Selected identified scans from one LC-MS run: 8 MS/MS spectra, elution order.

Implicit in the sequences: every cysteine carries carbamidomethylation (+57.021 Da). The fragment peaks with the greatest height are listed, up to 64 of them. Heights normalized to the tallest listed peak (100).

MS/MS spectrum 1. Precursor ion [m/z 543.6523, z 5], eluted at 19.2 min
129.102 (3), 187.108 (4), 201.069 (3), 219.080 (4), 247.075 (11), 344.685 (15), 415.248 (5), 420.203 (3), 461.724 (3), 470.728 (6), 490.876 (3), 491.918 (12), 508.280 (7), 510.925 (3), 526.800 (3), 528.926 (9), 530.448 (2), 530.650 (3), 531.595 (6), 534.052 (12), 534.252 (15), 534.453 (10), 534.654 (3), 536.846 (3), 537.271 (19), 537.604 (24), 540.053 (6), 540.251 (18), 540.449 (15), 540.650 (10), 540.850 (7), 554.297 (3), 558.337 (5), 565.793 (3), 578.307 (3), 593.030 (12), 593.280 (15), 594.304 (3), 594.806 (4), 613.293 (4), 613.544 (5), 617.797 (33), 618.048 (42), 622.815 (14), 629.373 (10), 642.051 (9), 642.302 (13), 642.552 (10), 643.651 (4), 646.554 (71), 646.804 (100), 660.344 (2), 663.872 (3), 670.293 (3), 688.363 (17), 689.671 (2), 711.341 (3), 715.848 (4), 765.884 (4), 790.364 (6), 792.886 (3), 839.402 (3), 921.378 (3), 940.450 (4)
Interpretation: MDVSSEHTKDPGGEGGDGESLAARPSK
Match confidence: strong
Other contenders: none
Molecular formula: C109H176N34O45S
Residues whose order the peaks leave open: M1-D2, S4-H7, T8-D10, P11-G12, G13-E14, G18-E19, S20-L21, A23-K27
Peak annotations: 129.102 = y1-H2O, 219.080 = a2, 247.075 = b2, 415.248 = y8²⁺, 490.876 = b14³⁺, 508.280 = y10²⁺, 528.926 = y17³⁺, 540.053 = prec-H2O⁵⁺, 540.251 = prec-NH3⁵⁺, 540.449 = prec-NH3⁵⁺ isotope, 540.650 = prec-NH3⁵⁺ 2nd isotope, 540.850 = prec-NH3⁵⁺ 3rd isotope, 558.337 = y5, 565.793 = y11²⁺, 594.304 = y12²⁺, 594.806 = y12²⁺ isotope, 622.815 = y13²⁺, 629.373 = y6, 643.651 = y20³⁺, 715.848 = y15²⁺, 790.364 = y24³⁺, 792.886 = y17²⁺

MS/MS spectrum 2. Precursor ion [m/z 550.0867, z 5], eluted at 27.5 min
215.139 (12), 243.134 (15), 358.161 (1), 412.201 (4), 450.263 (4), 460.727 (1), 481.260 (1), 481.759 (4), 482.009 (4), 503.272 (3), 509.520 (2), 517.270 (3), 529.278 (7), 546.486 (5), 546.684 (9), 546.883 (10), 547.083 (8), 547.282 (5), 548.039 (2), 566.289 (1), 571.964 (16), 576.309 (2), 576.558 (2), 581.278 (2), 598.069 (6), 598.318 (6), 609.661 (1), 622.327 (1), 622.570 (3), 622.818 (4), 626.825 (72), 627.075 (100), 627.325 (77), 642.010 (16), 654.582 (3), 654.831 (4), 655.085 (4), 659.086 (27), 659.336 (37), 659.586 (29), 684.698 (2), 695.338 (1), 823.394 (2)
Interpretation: LEDSLHQPLQGSPTRPASAFDRPAR
Match confidence: strong
Other contenders: none
Molecular formula: C118H188N38O38
Residues whose order the peaks leave open: L1-E2, S4-H6, G11-S12, P13-R25
Peak annotations: 215.139 = a2, 243.134 = b2, 358.161 = b3, 412.201 = b7²⁺, 460.727 = b8²⁺, 481.260 = y13³⁺, 517.270 = b9²⁺, 529.278 = y15³⁺, 546.486 = prec-H2O⁵⁺, 546.684 = prec-NH3⁵⁺, 546.883 = prec-NH3⁵⁺ isotope, 547.083 = prec-NH3⁵⁺ 2nd isotope, 547.282 = prec-NH3⁵⁺ 3rd isotope, 571.964 = y16³⁺, 609.661 = y17³⁺, 642.010 = y18³⁺, 684.698 = y19³⁺, 695.338 = b6, 823.394 = b7

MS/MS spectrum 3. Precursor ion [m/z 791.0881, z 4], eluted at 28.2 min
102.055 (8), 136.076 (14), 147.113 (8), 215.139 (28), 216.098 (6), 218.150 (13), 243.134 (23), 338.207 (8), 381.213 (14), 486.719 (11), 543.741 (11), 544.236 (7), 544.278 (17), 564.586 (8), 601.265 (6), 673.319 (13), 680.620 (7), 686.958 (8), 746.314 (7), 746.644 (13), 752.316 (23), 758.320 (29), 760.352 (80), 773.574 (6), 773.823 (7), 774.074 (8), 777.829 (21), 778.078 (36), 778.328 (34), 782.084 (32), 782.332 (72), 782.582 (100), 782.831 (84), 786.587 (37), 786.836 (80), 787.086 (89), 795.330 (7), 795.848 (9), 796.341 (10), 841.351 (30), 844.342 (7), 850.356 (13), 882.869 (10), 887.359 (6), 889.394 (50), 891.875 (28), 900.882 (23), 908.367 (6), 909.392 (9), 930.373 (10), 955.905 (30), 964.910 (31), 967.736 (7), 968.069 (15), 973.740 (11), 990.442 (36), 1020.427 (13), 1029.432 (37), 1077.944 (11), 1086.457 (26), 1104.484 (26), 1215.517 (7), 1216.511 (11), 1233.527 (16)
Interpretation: ELLEEMHGEREEGCTQENTESEYYAK
Match confidence: very strong
Other contenders: none
Molecular formula: C130H197N35O53S2
Residues whose order the peaks leave open: E1-L2, L3-C14
Peak annotations: 102.055 = a1, 136.076 = imm Y, 147.113 = y1, 215.139 = a2, 216.098 = internal-NT, 218.150 = y2, 243.134 = b2, 338.207 = b3-H2O, 381.213 = y3, 486.719 = y8-H2O²⁺, 543.741 = y9-H2O²⁺, 544.236 = y9-NH3²⁺, 544.278 = y4, 673.319 = y5, 758.320 = b19³⁺, 760.352 = y6, 786.587 = prec-H2O⁴⁺, 786.836 = prec-NH3⁴⁺, 787.086 = prec-NH3⁴⁺ isotope, 841.351 = b14-H2O²⁺, 850.356 = b14²⁺, 889.394 = y7, 891.875 = b15-H2O²⁺, 900.882 = b15²⁺, 955.905 = b16-H2O²⁺, 964.910 = b16²⁺, 973.740 = y24³⁺, 990.442 = y8, 1020.427 = b17-H2O²⁺, 1029.432 = b17²⁺, 1077.944 = b18-NH3²⁺, 1086.457 = b18²⁺, 1104.484 = y9, 1215.517 = y10-H2O, 1216.511 = y10-NH3, 1233.527 = y10

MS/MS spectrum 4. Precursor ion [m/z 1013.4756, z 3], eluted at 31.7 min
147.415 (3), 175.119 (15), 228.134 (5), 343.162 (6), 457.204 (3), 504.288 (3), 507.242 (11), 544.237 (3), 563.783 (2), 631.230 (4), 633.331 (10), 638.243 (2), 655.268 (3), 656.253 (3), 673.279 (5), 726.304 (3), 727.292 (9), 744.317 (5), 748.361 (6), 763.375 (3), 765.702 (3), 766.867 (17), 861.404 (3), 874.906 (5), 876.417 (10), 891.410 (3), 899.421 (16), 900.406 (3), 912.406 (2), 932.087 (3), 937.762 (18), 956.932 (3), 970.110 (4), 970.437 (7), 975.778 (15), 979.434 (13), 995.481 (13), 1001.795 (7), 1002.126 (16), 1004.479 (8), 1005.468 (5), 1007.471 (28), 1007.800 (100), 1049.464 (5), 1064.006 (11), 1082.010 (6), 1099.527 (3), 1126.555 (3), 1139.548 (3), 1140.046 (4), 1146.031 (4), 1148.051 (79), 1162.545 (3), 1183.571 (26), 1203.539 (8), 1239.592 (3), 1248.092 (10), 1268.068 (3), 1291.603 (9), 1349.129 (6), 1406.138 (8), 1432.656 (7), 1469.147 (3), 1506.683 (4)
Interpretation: INDNSEAPAHLQTDFQMLHQDESNKR
Match confidence: very strong
Other contenders: none
Molecular formula: C126H196N40O46S
Residues whose order the peaks leave open: T13-D14, F15-Q16, S23-K25
Peak annotations: 175.119 = y1, 228.134 = b2, 343.162 = b3, 457.204 = b4, 504.288 = y4, 507.242 = y8²⁺, 544.237 = b5, 563.783 = y9²⁺, 633.331 = y5, 655.268 = b6-H2O, 656.253 = b6-NH3, 673.279 = b6, 726.304 = b7-H2O, 727.292 = b7-NH3, 744.317 = b7, 748.361 = y6, 766.867 = y12²⁺, 874.906 = y14²⁺, 876.417 = y7, 891.410 = b16²⁺, 899.421 = y23³⁺, 912.406 = b9, 937.762 = y24³⁺, 956.932 = b17²⁺, 975.778 = y25³⁺, 995.481 = y16²⁺, 1007.471 = prec-H2O³⁺, 1007.800 = prec-NH3³⁺, 1049.464 = b10, 1064.006 = y17²⁺, 1082.010 = b19²⁺, 1099.527 = y18²⁺, 1126.555 = y9, 1139.548 = y19-NH3²⁺, 1140.046 = y19-NH3²⁺ isotope, 1146.031 = b20²⁺, 1148.051 = y19²⁺, 1162.545 = b11, 1183.571 = y20²⁺, 1203.539 = b21²⁺, 1239.592 = y10-H2O, 1248.092 = y21²⁺, 1268.068 = b22²⁺, 1291.603 = y22²⁺, 1406.138 = y24²⁺, 1432.656 = b25²⁺, 1506.683 = b14

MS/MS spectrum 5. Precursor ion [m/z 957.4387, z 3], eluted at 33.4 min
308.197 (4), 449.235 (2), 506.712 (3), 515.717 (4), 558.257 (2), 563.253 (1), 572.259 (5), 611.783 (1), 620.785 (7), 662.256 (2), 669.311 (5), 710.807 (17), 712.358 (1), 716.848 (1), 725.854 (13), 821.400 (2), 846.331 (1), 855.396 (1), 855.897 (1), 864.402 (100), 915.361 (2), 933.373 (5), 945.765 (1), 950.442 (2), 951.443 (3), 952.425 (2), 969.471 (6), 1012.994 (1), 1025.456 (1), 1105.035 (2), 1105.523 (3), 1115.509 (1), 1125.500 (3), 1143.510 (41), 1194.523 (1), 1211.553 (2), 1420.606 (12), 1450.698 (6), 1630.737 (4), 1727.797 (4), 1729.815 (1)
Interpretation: ERECSPSSPLPPLPEDEEGSEVTNSK
Match confidence: strong
Other contenders: none
Molecular formula: C118H188N32O49S
Residues whose order the peaks leave open: E1-S5, P6-S7, P14-E15, D16-E17, G19-V22, T23-K26
Peak annotations: 308.197 = internal-PLP, 449.235 = y4, 506.712 = b9-H2O²⁺, 515.717 = b9²⁺, 563.253 = b10-H2O²⁺, 572.259 = b10²⁺, 611.783 = b11-H2O²⁺, 620.785 = b11²⁺, 662.256 = b5, 669.311 = b12²⁺, 710.807 = y13²⁺, 716.848 = b13-H2O²⁺, 725.854 = b13²⁺, 821.400 = y8, 855.396 = y16-H2O²⁺, 855.897 = y16-NH3²⁺, 864.402 = y16²⁺, 915.361 = b8-H2O, 933.373 = b8, 950.442 = y9, 951.443 = prec-H2O³⁺, 952.425 = b17-NH3²⁺, 969.471 = y18²⁺, 1012.994 = y19²⁺, 1025.456 = b18²⁺, 1105.035 = y21²⁺, 1115.509 = a10, 1125.500 = b10-H2O, 1143.510 = b10, 1194.523 = y11, 1420.606 = y13, 1450.698 = b13, 1630.737 = y15, 1727.797 = y16

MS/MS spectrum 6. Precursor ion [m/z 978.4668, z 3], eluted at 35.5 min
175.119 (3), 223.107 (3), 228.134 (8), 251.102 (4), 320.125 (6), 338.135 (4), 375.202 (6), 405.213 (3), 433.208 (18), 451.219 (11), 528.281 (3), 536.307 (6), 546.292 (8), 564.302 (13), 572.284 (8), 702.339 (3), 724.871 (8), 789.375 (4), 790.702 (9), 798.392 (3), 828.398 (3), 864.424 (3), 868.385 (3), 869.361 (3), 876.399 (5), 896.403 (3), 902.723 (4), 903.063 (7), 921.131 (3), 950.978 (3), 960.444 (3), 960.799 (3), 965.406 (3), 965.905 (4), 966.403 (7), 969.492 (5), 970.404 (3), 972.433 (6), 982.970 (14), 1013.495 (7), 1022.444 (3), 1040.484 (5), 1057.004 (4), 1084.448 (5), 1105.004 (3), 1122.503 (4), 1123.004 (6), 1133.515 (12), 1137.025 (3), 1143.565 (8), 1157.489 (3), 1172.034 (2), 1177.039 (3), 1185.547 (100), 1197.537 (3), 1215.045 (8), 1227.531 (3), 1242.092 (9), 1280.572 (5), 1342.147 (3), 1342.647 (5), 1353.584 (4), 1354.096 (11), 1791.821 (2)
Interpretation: SYSLLPCSPNSPKEETPGISSPETEAR
Match confidence: very strong
Other contenders: none
Molecular formula: C124H197N33O47S
Residues whose order the peaks leave open: S1-Y2, P9-S11, P12-T16, P17-I19, P22-T24, E25-A26
Peak annotations: 175.119 = y1, 223.107 = a2, 251.102 = b2, 320.125 = b3-H2O, 338.135 = b3, 375.202 = y3, 433.208 = b4-H2O, 451.219 = b4, 536.307 = a5, 546.292 = b5-H2O, 564.302 = b5, 572.284 = y11²⁺, 702.339 = y6, 789.375 = y7, 864.424 = y16²⁺, 876.399 = y8, 1013.495 = y19²⁺, 1057.004 = y20²⁺, 1137.025 = y21²⁺, 1143.565 = y11, 1177.039 = y22-NH3²⁺, 1185.547 = y22²⁺, 1242.092 = y23²⁺, 1342.147 = y25²⁺, 1342.647 = y25²⁺ isotope

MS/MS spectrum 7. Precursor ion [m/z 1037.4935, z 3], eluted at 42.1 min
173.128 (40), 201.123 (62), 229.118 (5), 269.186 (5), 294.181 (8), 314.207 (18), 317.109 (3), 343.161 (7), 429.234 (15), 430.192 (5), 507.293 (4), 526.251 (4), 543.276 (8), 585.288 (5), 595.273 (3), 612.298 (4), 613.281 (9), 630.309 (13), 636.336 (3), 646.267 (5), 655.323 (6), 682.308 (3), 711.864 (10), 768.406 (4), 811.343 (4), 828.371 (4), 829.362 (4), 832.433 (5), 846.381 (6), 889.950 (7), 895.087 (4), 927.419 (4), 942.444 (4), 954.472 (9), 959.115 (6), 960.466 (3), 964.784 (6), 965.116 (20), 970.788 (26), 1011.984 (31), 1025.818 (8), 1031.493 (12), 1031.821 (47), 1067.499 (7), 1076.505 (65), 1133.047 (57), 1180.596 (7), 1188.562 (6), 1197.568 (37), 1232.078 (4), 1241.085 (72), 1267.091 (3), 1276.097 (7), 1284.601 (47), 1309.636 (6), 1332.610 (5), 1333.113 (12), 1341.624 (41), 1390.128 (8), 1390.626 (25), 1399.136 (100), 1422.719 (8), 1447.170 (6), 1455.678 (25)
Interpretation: SLIDNSSEIEDEDQILENSSQKENVFK
Match confidence: very strong
Other contenders: none
Molecular formula: C130H208N34O54
Residues whose order the peaks leave open: S1-L2, N18-K22, N24-V25, F26-K27
Peak annotations: 173.128 = a2, 201.123 = b2, 229.118 = internal-ID, 294.181 = y2, 314.207 = b3, 317.109 = internal-DNS, 343.161 = internal-IDN, 429.234 = b4, 430.192 = internal-IDNS, 507.293 = y4, 526.251 = b5-NH3, 543.276 = b5, 612.298 = b6-H2O, 613.281 = b6-NH3, 630.309 = b6, 636.336 = y5, 655.323 = y11²⁺, 711.864 = y12²⁺, 768.406 = y13²⁺, 828.371 = b8-H2O, 829.362 = b8-NH3, 832.433 = y14²⁺, 846.381 = b8, 889.950 = y15²⁺, 942.444 = b9-NH3, 954.472 = y16²⁺, 970.788 = y25³⁺, 1011.984 = y17²⁺, 1031.493 = prec-H2O³⁺, 1031.821 = prec-NH3³⁺, 1067.499 = y18-H2O²⁺, 1076.505 = y18²⁺, 1133.047 = y19²⁺, 1180.596 = y10, 1188.562 = y20-H2O²⁺, 1197.568 = y20²⁺, 1232.078 = y21-H2O²⁺, 1241.085 = y21²⁺, 1276.097 = y22-NH3²⁺, 1284.601 = y22²⁺, 1309.636 = y11, 1332.610 = y23-H2O²⁺, 1333.113 = y23-NH3²⁺, 1341.624 = y23²⁺, 1390.128 = y24-H2O²⁺, 1390.626 = y24-NH3²⁺, 1399.136 = y24²⁺, 1422.719 = y12, 1447.170 = y25-NH3²⁺, 1455.678 = y25²⁺

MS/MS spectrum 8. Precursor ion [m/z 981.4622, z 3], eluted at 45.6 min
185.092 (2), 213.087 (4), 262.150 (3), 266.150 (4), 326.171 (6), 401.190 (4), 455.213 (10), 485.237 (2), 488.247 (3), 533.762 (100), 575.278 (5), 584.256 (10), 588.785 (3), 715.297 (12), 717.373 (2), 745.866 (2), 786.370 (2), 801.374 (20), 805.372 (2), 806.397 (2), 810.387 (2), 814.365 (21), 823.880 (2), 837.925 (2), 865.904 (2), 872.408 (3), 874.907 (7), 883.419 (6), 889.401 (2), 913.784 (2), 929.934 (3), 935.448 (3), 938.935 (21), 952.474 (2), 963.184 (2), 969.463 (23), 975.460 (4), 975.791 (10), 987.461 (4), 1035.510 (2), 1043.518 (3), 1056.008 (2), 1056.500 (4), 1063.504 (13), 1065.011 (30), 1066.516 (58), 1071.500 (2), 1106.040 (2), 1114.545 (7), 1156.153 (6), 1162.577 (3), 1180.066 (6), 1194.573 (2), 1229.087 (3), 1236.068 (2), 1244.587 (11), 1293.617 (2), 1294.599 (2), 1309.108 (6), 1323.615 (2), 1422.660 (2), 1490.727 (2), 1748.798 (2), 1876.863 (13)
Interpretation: DPLEEMVPLSHLEEEQPPAPESPESR
Match confidence: very strong
Other contenders: none
Molecular formula: C126H196N32O47S
Residues whose order the peaks leave open: D1-P2, P8-E13, P20-E21, P23-E24, S25-R26
Peak annotations: 185.092 = a2, 213.087 = b2, 262.150 = y2, 266.150 = internal-PPA, 326.171 = b3, 401.190 = y7²⁺, 455.213 = b4, 485.237 = y9²⁺, 488.247 = y4, 533.762 = y10²⁺, 575.278 = y5, 584.256 = b5, 588.785 = y11-H2O²⁺, 715.297 = b6, 745.866 = b13²⁺, 786.370 = a7, 801.374 = y7, 810.387 = b14²⁺, 814.365 = b7, 865.904 = b15-H2O²⁺, 872.408 = y8, 874.907 = b15²⁺, 929.934 = b16-H2O²⁺, 938.935 = b16²⁺, 969.463 = y9, 975.460 = prec-H2O³⁺, 975.791 = prec-NH3³⁺, 987.461 = b17²⁺, 1056.008 = y19-H2O²⁺, 1056.500 = y19-NH3²⁺, 1065.011 = y19²⁺, 1066.516 = y10, 1071.500 = b19²⁺, 1106.040 = y20-NH3²⁺, 1114.545 = y20²⁺, 1180.066 = y21²⁺, 1194.573 = y11, 1236.068 = y22-NH3²⁺, 1244.587 = y22²⁺, 1309.108 = y23²⁺, 1323.615 = y12, 1490.727 = b13, 1748.798 = b15, 1876.863 = b16

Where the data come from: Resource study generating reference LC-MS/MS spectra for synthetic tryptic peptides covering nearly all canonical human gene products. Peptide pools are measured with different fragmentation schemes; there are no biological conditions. Sample conditions: run type: standard. The spectra were recorded with HCD fragmentation. The peptides are synthetic standards.